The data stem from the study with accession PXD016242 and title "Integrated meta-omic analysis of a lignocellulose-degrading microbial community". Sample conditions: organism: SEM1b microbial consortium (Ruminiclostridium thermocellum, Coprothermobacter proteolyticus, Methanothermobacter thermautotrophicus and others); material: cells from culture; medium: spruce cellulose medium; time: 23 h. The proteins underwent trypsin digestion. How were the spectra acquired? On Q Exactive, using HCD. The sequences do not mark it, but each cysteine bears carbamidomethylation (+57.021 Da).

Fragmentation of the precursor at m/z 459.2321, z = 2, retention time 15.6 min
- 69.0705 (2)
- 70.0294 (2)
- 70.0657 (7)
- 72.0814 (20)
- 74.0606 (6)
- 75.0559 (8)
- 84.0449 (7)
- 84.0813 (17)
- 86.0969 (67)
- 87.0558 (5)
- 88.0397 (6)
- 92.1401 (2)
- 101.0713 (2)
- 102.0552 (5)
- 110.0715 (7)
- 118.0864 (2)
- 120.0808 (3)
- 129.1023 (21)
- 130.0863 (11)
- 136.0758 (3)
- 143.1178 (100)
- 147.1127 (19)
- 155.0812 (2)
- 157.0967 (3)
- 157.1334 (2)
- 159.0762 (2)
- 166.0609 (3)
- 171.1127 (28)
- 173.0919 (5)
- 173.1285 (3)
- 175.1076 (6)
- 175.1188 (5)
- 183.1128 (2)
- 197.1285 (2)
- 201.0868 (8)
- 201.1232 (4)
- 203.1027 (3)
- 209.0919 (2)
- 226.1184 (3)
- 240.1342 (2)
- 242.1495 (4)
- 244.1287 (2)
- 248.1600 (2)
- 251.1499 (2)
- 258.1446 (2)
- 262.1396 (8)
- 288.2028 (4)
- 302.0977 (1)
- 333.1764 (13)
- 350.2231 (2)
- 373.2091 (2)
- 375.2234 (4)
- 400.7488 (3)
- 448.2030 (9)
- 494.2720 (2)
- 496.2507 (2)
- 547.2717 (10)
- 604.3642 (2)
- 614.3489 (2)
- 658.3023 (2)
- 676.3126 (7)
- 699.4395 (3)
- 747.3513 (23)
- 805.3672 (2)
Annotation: a2 at 143.12, Imm-L/I at 86.10, b2 at 171.11, y7 at 747.35, y1-H2O at 129.10, Imm-V at 72.08, y1 at 147.11, Imm-K-NH3 at 84.08, y3 at 333.18, y1-NH3 at 130.09, y5 at 547.27, y4 at 448.20, AE internal at 201.09, y6 at 676.31, Imm-E-H2O at 84.04, Imm-D at 88.04, AE-CO internal at 173.09, Imm-E at 102.06, b3 at 242.15, y6-H2O at 658.30, y2-H2O at 258.14, DGE internal at 302.10
Match: GIAEVDGEK 99%
Modifications: none; Calculated mass: 916.4502 Da; Mass error: -0.6 ppm; Share of listed intensity explained: 74%; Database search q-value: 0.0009; Source protein: S-adenosylmethionine synthase (mat, O27429); Species: Methanothermobacter thermautotrophicus; Neutral mass: 916.450 Da